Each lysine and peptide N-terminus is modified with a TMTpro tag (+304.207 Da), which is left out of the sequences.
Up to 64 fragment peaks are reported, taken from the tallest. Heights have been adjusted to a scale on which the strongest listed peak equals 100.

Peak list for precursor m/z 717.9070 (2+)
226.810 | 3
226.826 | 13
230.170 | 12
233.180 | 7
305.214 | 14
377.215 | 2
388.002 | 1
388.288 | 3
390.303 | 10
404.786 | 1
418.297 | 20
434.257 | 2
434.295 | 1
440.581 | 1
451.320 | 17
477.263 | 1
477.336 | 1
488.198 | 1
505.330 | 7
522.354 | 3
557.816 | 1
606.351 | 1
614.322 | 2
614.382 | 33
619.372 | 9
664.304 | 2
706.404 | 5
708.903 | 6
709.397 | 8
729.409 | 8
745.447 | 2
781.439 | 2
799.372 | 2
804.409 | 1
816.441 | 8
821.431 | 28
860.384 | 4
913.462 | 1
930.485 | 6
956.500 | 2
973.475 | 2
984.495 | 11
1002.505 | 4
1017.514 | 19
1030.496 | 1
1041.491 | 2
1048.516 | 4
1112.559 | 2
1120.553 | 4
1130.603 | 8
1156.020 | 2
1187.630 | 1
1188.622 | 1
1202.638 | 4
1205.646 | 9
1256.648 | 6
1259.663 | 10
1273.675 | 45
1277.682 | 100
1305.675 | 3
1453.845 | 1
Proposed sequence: LSNSDYK
P(correct): 0.99
Modified residues: only the fixed ones
Monoisotopic mass: 1433.8011 Da
Intensity explained: 44%
Cleavages seen: 6 of 6
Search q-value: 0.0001
Organism: Bdellovibrio bacteriovorus
Peak identities:
614.38 y2+
821.43 b5+
418.30 b1+
1017.51 y6+
451.32 y1+
305.21 whole tag
984.50 b6+
390.30 a1+
619.37 b3+
729.41 y3+
816.44 y4+
709.40 precursor-NH3++
505.33 b2+
708.90 precursor-H2O++
930.49 y5+
706.40 b4+
956.50 a6+
477.34 a2+
913.46 y5-NH3+
434.30 y1-NH3+
804.41 b5-NH3+

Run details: The sample was taken from Bdellovibrio bacteriovorus HD100. Proteolysis: trypsin. The instrument was Orbitrap Fusion Lumos.